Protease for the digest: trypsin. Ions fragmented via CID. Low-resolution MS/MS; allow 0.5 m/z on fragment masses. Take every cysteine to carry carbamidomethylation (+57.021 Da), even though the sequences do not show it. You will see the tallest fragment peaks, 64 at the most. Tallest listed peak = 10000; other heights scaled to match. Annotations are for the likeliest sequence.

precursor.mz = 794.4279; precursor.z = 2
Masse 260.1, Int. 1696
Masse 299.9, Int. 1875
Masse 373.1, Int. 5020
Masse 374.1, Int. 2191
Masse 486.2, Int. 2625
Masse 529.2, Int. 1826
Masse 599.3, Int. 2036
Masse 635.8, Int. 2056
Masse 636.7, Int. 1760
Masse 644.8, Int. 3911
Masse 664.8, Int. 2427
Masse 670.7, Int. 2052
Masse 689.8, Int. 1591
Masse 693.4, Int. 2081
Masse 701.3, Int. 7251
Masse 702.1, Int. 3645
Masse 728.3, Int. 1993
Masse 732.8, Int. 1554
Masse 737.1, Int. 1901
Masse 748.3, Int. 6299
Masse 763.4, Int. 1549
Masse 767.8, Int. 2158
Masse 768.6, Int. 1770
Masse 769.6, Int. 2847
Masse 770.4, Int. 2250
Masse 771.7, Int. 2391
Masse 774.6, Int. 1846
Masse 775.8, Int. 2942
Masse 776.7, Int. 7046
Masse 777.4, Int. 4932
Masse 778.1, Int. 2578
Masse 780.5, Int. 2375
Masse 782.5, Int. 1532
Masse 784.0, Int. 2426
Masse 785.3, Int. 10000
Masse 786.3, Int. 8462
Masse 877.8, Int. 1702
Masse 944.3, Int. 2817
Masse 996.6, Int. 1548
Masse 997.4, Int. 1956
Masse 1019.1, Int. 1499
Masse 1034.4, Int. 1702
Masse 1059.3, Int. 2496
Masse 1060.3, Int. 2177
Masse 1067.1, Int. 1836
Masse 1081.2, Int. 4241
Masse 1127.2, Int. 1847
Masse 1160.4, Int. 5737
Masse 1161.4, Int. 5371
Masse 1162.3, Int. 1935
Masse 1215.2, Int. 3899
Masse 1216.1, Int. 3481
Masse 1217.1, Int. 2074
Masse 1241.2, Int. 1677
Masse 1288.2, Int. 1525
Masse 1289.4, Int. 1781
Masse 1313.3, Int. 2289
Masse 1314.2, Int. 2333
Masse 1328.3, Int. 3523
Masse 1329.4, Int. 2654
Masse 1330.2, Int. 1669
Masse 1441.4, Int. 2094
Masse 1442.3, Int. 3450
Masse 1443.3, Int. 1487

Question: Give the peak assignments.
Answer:
| m/z | ion |
|---|---|
| 260.1 | y2 +IK |
| 373.1 | y3 +I |
| 486.2 | y4 +L |
| 599.3 | y5 +L |
| 728.3 | y6 +E |
| 944.3 | y8 +SE |
| 1059.3 | y9 +D |
| 1160.4 | y10 +T |
| 1288.2 | y11 +Q |
| 644.8 | y11^2 |
| 701.3 | y12^2 +I |
| 299.9 | b3 +GEI |
| 529.2 | b5 +QT |
| 1215.2 | b11 |
| 1328.3 | b12 +I |
| 1441.4 | b13 +I |
| 785.3 | parent-H2O^2 |
| 1216.1 | b11 isotope |
| 1329.4 | b12 isotope |

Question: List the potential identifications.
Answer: GEIQTDSEELLIIK
Match confidence: 0.99

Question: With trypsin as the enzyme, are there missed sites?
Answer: Zero missed sites.

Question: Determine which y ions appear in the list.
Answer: y2, y3, y4, y5, y6, y8, y9, y10, y11 and y12.

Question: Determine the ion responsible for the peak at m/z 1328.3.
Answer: m/z 1328.3 is identified as b12, representing the first 12 residues (GEIQTDSEELLI), charge 1+.